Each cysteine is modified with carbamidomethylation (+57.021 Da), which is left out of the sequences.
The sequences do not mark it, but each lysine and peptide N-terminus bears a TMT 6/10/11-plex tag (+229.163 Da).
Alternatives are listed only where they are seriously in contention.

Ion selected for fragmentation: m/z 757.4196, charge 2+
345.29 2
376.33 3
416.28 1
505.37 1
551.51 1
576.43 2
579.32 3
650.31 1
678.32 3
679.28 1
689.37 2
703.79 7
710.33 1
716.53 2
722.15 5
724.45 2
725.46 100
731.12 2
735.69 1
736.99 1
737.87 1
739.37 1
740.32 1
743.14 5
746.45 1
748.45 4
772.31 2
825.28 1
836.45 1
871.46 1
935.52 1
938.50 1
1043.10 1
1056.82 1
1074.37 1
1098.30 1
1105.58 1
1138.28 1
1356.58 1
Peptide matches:
- DAYVM(ox)IAEK, 0.90
PTMs: oxidation on M5; Monoisotopic mass: 1512.8264 Da; Mass error: -1.1 ppm; Explained intensity: 10%; Bonds covered: 4 of 8; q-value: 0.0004; Protein's organism: Homo sapiens
Peak labels:
376.33,y1
576.43,y3
579.32,b3
678.32,b4
938.50,b6
748.45,p-H2O(2+)
679.28,b4+i

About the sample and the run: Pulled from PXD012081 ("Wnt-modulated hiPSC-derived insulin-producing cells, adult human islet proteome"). In terms of species, the sample is from Homo sapiens. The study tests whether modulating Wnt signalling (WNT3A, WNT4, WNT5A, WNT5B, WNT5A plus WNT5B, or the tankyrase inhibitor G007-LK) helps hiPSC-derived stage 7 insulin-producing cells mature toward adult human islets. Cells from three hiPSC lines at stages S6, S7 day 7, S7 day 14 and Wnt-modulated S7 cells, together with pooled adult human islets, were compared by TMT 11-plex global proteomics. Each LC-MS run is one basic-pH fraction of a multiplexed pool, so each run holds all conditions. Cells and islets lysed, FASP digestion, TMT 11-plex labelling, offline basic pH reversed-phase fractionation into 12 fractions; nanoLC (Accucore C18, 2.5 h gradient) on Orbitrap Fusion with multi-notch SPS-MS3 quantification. Sample conditions: run type: fraction series; material: hiPSC-derived pancreatic endocrine cells and adult pancreatic islets (mixed in TMT pool); extract: basic pH reversed-phase peptide fraction. Cleavage enzyme: trypsin. Recorded with CID fragmentation (instrument: Orbitrap Fusion). Fragment masses are of low resolution, good to about 0.5 m/z.